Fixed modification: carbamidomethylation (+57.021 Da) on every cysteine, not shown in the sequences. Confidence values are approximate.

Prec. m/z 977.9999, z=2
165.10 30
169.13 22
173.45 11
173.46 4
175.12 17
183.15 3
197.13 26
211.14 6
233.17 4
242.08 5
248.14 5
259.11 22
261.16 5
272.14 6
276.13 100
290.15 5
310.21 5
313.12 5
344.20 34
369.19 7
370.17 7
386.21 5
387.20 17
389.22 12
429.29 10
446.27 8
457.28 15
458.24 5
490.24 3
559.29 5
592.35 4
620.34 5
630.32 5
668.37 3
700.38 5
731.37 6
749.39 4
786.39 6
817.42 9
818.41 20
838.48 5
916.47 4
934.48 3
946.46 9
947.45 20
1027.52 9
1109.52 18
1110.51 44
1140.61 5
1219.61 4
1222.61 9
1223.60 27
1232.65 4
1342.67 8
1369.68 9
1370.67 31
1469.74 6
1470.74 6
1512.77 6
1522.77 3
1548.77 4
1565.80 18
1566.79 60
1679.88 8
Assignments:
mz,ion
175.12,y1 +R
290.15,y2 +N(+0.98)
387.20,y3 +P
458.24,y4 +A
559.29,y5 +T
630.32,y6 +A
731.37,y7 +T
818.41,y8 +S
947.45,y9 +E
1110.51,y10 +Y
1223.60,y11 +L
1370.67,y12 +F
1469.74,y13 +V
1566.79,y14 +P
1679.88,y15 +L
276.13,b2 +FQ
389.22,b3 +L
272.14,y2-H2O
369.19,y3-H2O
370.17,y3-NH3
1548.77,y14-H2O
259.11,b2-NH3
248.14,a2
169.13,PV-CO internal
183.15,LP-CO internal
197.13,PV internal
211.14,LP internal
233.17,FL-CO internal
261.16,FL internal
310.21,LPV internal
344.20,PVF internal
457.28,LPVF internal
620.34,PVFLY internal
749.39,PVFLYE internal
1470.74,y13 isotope
Likeliest peptide: FQLPVFLYESTATAPN(+0.98)R 0.98
Theoretical neutral mass: 1953.9836 Da
Precursor mass error: +0.8 ppm
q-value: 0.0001
Observed mass: 1953.985 Da
Residues the ladder does not order: F1-Q2

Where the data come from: Origin (species): Fusobacterium nucleatum subsp. nucleatum ATCC 23726. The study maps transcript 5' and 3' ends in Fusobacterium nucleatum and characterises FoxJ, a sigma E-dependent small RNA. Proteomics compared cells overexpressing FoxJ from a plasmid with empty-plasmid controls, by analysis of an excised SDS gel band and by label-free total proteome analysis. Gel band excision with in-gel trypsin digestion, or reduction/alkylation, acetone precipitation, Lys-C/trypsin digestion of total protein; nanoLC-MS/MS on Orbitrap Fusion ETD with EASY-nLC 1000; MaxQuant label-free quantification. Experimental condition: strain: ATCC 23726; material: cells; genome: NZ_CP028109.1. The protease here was trypsin. Fragmentation was carried out by HCD, with Orbitrap Fusion as the instrument.